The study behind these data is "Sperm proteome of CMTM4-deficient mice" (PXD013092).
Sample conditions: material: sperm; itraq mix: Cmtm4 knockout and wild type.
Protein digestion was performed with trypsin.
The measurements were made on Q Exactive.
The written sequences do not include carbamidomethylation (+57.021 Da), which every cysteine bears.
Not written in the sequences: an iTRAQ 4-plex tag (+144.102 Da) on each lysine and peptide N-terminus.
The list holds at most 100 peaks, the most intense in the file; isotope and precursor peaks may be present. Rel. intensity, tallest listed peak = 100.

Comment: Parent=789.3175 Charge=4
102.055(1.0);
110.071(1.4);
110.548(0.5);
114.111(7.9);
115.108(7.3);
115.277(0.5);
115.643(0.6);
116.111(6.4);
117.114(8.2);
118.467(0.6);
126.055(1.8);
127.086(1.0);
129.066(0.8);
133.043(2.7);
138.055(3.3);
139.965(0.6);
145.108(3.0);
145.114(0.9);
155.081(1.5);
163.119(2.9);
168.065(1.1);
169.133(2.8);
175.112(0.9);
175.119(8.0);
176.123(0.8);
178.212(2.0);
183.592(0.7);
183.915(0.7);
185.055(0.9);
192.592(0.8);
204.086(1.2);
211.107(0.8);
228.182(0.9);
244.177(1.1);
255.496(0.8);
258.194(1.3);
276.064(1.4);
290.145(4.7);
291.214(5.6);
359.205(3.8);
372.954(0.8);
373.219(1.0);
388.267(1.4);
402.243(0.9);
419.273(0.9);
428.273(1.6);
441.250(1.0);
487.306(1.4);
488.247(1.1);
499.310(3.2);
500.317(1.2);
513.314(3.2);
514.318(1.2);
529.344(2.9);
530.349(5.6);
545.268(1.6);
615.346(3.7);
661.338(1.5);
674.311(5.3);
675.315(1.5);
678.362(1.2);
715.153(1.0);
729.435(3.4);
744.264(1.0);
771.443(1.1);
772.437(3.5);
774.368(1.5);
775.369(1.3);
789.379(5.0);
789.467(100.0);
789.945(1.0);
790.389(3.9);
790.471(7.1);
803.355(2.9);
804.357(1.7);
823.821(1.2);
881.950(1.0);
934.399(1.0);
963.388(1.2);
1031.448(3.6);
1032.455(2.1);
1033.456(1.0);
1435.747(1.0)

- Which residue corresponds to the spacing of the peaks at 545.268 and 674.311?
  The gap equals 129.043 and corresponds to glutamate (E), which has a residue mass of 129.043.

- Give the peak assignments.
  291.214 (y1) | 428.273 (y2) | 499.310 (y3) | 774.368 (y5) | 934.399 (y6) | 1031.448 (y7) | 244.177 (b1) | 359.205 (b2) | 488.247 (b3) | 545.268 (b4) | 674.311 (b5) | 803.355 (b6) | 963.388 (b7) | 823.821 (y12-NH3++) | 102.055 (imm. E) | 110.071 (imm. H) | 133.043 (imm. C(cam)) | 145.108 (tag ion) | 114.111 (reporter) | 115.108 (reporter) | 116.111 (reporter) | 117.114 (reporter) | 500.317 (y3 isotope) | 675.315 (b5 isotope) | 775.369 (y5 isotope) | 804.357 (b6 isotope) | 1032.455 (y7 isotope) | 1033.456 (y7 2nd isotope)

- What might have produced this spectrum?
  * VDEGEECDCGPVQECTNPCCDAHK (prob. 0.99)

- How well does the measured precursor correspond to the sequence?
  m/z (calc) = 789.3184; error = -1.2 ppm.

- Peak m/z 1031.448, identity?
  m/z 1031.448 is assigned as y7, that is, the last 7 residues (PCCDAHK), charge 1+.

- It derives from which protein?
  Disintegrin and metalloproteinase domain-containing protein 7 (Adam7, O35227), residues 409 to 432.